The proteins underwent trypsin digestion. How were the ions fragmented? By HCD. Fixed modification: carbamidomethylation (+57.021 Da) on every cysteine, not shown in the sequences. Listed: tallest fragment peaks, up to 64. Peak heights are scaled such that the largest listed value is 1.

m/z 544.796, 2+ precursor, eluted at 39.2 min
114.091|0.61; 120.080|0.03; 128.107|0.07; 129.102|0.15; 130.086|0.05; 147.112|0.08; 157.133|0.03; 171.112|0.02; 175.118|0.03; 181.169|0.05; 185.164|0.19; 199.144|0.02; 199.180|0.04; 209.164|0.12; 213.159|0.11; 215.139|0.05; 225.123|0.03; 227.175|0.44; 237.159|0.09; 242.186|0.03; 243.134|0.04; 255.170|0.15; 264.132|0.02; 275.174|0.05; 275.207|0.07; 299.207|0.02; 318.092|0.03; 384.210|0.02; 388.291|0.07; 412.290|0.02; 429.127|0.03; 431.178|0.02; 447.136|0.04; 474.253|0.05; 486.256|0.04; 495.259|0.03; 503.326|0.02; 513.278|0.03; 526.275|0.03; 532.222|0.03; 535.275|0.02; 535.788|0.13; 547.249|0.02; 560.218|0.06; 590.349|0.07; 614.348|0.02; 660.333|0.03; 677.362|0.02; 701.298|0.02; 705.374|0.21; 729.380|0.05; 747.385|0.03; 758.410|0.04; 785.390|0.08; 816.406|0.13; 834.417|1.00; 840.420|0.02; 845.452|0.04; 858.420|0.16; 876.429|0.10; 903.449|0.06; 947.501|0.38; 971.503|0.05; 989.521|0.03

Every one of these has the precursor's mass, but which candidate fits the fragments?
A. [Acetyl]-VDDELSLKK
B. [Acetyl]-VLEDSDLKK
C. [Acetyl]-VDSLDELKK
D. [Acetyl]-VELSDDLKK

Choose B, [Acetyl]-VLEDSDLKK. Totals of matched b and y ions: 6 for A, 11 for B, 6 for C and 9 for D.

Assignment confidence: near certain
Peaks accounted for: 114.09 -> a1, 129.10 -> y1-H2O, 130.09 -> y1-NH3, 147.11 -> y1, 215.14 -> int LE-CO, 225.12 -> int LE-H2O, 227.18 -> a2, 237.16 -> b2-H2O, 242.19 -> int LK, 243.13 -> int LE, 255.17 -> b2, 275.21 -> y2, 318.09 -> int DSD, 384.21 -> b3, 388.29 -> y3, 431.18 -> int DSDL, 447.14 -> int EDSD, 474.25 -> y8²⁺, 535.79 -> precursor-H2O²⁺, 590.35 -> y5, 701.30 -> b6, 705.37 -> y6, 816.41 -> y7-H2O, 834.42 -> y7, 947.50 -> y8